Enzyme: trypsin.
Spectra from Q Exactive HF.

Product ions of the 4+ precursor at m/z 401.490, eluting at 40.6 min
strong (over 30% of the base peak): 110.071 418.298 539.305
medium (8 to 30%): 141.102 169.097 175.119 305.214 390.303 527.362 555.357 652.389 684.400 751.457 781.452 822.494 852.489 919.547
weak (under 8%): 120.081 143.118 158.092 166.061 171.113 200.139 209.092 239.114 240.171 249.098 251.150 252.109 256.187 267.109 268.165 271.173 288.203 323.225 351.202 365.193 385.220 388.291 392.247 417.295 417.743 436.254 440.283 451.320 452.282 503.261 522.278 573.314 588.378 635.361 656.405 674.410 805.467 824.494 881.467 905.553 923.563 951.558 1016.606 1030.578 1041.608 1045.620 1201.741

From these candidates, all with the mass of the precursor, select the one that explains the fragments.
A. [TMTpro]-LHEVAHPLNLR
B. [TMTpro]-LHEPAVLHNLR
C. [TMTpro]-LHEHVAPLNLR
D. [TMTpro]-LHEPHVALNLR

B, sequence [TMTpro]-LHEPAVLHNLR.

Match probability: 99%
Interpreted peaks:
175.119  y1
288.203  y2
539.305  y4
652.389  y5
751.457  y6
822.494  y7
919.547  y8
418.298  b1
555.357  b2
684.400  b3
781.452  b4
852.489  b5
951.558  b6
158.092  y1-NH3
271.173  y2-NH3
385.220  y3-NH3
522.278  y4-NH3
635.361  y5-NH3
805.467  y7-NH3
1030.578  y9-H2O
417.743  b5-H2O++
390.303  a1
527.362  a2
656.405  a3
824.494  a5
923.563  a6
141.102  int. PA-CO
143.118  int. AV-CO
169.097  int. PA
171.113  int. AV
239.114  int. HE-CO
249.098  int. HE-H2O
251.150  int. LH
252.109  int. HN
267.109  int. HE
268.165  int. PAV
365.193  int. LHN
110.071  Imm-H
305.214  tag ion